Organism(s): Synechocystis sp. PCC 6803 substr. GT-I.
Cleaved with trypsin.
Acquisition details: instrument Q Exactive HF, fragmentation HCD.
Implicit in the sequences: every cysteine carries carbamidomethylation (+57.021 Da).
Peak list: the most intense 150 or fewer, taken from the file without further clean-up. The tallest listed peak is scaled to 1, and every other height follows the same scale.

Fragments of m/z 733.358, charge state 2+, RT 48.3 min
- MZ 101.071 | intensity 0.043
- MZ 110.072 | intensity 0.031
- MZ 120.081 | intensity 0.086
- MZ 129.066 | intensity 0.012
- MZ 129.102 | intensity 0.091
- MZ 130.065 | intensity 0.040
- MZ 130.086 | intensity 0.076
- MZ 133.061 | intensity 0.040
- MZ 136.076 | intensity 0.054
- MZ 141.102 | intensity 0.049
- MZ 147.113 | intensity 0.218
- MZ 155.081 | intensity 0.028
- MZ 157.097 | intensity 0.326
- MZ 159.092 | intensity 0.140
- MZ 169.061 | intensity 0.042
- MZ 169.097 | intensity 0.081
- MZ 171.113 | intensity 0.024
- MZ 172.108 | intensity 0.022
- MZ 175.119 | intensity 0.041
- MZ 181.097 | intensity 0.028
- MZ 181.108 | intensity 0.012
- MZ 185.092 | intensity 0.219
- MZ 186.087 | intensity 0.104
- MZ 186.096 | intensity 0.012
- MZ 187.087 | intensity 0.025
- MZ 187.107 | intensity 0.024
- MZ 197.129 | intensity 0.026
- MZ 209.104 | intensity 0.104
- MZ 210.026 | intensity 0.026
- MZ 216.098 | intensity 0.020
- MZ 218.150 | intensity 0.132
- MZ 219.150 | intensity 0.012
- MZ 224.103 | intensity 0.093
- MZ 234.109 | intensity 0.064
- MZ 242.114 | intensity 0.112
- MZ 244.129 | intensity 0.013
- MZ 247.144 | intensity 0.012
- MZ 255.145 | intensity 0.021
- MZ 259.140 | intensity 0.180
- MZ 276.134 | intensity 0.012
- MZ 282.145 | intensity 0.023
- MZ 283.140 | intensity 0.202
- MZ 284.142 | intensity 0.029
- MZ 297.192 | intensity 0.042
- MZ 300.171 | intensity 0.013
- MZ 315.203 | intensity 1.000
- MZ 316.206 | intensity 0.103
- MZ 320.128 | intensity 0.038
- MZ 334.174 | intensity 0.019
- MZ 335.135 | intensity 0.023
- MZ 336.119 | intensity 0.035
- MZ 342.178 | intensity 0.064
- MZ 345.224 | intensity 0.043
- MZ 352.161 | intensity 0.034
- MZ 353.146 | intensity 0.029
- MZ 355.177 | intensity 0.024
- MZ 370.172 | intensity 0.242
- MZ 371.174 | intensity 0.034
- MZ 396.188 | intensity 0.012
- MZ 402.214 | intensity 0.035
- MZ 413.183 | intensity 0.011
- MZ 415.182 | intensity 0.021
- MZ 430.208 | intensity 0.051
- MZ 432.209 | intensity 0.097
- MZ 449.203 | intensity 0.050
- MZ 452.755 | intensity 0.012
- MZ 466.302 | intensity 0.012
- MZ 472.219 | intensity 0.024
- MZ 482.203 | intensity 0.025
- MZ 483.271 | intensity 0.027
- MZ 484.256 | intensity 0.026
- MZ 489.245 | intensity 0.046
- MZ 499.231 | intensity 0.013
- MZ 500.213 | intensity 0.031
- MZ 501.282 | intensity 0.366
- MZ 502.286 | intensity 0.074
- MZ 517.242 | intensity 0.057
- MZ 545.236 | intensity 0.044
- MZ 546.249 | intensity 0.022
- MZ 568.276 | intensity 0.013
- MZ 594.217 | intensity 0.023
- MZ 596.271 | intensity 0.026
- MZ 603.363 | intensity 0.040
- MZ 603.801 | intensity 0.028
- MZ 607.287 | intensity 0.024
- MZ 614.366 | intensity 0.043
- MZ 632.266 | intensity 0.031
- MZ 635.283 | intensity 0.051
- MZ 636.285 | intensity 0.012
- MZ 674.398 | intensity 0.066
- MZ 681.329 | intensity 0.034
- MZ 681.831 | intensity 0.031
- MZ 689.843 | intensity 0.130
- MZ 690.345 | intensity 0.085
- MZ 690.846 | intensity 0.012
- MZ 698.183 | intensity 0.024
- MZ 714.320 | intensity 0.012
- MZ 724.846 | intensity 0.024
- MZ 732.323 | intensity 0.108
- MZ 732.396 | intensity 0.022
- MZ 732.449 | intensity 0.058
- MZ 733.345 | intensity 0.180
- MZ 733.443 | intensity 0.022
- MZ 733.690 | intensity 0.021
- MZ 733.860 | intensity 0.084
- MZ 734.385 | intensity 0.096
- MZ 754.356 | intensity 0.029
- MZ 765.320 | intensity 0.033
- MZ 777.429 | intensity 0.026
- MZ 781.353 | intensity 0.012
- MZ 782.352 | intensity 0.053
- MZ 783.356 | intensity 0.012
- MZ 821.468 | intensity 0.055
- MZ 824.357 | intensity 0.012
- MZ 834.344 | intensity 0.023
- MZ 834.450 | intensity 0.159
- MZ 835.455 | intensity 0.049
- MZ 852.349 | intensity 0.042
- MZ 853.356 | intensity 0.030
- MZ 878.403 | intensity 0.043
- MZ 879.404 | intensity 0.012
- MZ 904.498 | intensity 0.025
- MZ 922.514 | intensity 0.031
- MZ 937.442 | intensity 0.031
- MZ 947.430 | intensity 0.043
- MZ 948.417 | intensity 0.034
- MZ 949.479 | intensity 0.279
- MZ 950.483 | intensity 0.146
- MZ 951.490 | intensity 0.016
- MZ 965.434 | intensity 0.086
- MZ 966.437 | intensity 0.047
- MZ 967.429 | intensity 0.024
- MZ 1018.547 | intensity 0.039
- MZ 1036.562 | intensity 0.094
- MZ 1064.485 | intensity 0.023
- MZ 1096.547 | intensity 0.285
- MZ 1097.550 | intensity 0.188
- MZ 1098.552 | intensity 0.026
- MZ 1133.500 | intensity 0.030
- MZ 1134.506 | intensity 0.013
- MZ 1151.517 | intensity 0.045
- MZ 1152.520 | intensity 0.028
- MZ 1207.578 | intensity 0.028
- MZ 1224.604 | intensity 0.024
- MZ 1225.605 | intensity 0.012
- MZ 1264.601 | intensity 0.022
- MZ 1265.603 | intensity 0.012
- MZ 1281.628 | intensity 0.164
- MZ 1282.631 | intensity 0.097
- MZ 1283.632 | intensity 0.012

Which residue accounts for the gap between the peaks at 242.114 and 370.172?
Observed difference: 128.058. Matching residue: glutamine (Q). Residue mass: 128.059.

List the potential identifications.
SPGQFN[+0.9840]GYIWPAK
Match probability: 99%
Not ruled out: -

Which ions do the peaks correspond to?
  315.203 y3+
  501.282 y4+
  157.097 a2+
  1096.547 y9+
  949.479 y8+
  370.172 b4+
  185.092 b2+
  147.113 y1+
  283.140 internal PGQ
  1097.550 y9+ isotope
  1281.628 y11+
  834.450 y7+
  950.483 y8+ isotope
  159.092 immonium W
  218.150 y2+
  689.843 y12++
  242.114 b3+
  186.087 internal GQ
  316.206 y3+ isotope
  1282.631 y11+ isotope
  224.103 b3-H2O+
  129.102 y1-H2O+
  120.081 immonium F
  965.434 b9+
  690.345 y12++ isotope
  169.097 internal PA
  130.086 y1-NH3+
  502.286 y4+ isotope
  342.178 a4+
  517.242 b5+
  136.076 immonium Y
  430.208 internal PGQF
  449.203 internal N[+0.9840]GYI
  141.102 internal PA-CO
  835.455 y7+ isotope
  966.437 b9+ isotope
  489.245 a5+
  1151.517 b10+
  545.236 internal PGQFN[+0.9840]
  947.430 b9-H2O+
  101.071 immonium Q
  614.366 y5+
  297.192 y3-H2O+
  852.349 b8+
  336.119 internal N[+0.9840]GY
  352.161 b4-H2O+
  681.329 y12-NH3++
  371.174 b4+ isotope
  948.417 b9-NH3+
  681.831 y12-NH3++ isotope
  937.442 a9+
  632.266 b6+
  500.213 b5-NH3+
  853.356 b8+ isotope
  1133.500 b10-H2O+
  284.142 internal WP
  353.146 b4-NH3+
  155.081 internal PG
  1207.578 y10-NH3+
  1152.520 b10+ isotope
  483.271 y4-H2O+
  1098.552 y9+ 2nd isotope
  484.256 y4-NH3+
  777.429 y6+
  1224.604 y10+
  355.177 internal WPA
  724.846 precursor-NH3++
  834.344 b8-H2O+
  1264.601 y11-NH3+
  334.174 internal GYI
  951.490 y8+ 2nd isotope
  1134.506 b10-H2O+ isotope
  300.171 internal IW
  499.231 b5-H2O+
  1265.603 y11-NH3+ isotope
  186.096 b2+ isotope
  1283.632 y11+ 2nd isotope
  824.357 a8+
  276.134 internal QF
  1225.605 y10+ isotope
  690.846 y12++ 2nd isotope

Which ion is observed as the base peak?
The ion y3+ gives the peak at m/z 315.203; it corresponds to the last 3 residues (PAK), charge 1+.

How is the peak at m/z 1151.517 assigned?
You are looking at b10+ at m/z 1151.517, which corresponds to the first 10 residues (SPGQFNGYIW), charge 1+.

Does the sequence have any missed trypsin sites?
Zero.